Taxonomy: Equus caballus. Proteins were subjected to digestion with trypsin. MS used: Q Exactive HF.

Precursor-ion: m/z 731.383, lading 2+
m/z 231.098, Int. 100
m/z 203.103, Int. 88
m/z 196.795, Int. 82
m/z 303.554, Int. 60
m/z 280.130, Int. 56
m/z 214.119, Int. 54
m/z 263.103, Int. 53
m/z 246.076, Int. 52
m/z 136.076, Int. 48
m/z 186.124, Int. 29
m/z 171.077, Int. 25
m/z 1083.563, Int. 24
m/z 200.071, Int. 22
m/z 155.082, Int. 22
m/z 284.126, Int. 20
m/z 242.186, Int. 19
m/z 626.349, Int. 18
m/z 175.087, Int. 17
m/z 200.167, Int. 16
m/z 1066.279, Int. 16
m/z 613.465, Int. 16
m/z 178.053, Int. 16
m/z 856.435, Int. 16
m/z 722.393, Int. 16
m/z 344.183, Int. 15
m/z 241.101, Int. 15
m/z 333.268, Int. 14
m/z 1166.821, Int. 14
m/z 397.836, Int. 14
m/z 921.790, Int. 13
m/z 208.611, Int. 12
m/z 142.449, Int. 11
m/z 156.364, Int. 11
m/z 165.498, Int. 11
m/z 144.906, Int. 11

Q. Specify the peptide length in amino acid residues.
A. 13 residues long.

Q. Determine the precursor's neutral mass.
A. 1460.751 Da, obtained as 2 × (m/z − 1.00728).

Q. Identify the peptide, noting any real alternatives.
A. {"TELKPGETLNVNF": "99%"}

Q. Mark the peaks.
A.
- y2, 280.130
- b2, 231.098
- b3, 344.183
- b6, 626.349
- b8, 856.435
- b10, 1083.563
- y2-NH3, 263.103
- a2, 203.103
- internal PGE, 284.126